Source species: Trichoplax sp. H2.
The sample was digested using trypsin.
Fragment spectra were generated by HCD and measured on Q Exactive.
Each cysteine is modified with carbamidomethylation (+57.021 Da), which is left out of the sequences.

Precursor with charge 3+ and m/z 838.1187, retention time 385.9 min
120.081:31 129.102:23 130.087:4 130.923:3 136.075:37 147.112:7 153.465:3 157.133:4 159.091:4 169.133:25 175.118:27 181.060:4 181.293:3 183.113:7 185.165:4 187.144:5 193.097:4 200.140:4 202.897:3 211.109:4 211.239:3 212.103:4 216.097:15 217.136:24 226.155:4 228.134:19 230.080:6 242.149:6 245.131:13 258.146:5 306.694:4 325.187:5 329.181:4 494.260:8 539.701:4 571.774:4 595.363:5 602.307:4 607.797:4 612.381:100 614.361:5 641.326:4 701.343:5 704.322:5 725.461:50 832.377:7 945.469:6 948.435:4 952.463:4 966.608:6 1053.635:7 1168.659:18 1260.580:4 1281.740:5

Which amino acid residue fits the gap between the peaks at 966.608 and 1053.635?
Delta = 87.027; match: serine (S) (residue mass 87.032).

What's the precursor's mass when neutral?
Computed: 2511.334 Da. Method: (m/z − 1.00728) × 3.

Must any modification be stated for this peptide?
No, none.

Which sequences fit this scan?
LMSDKEQIQSAIDSQILPNLIR (confident, 99%)

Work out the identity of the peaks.
- y1, 175.118
- NL-CO internal, 200.140
- PN internal, 212.103
- QS internal, 216.097
- a2, 217.136
- NL internal, 228.134
- QI internal, 242.149
- b2, 245.131
- y5 2+, 306.694
- LPN internal, 325.187
- IQS internal, 329.181
- b10-H2O 2+, 571.774
- y5-NH3, 595.363
- b11-NH3 2+, 607.797
- y5, 612.381
- b6, 704.322
- y6, 725.461
- b7, 832.377
- b8, 945.469
- y8, 966.608
- y9, 1053.635
- y10, 1168.659
- y11, 1281.740

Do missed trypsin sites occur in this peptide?
The peptide has 1, after K5.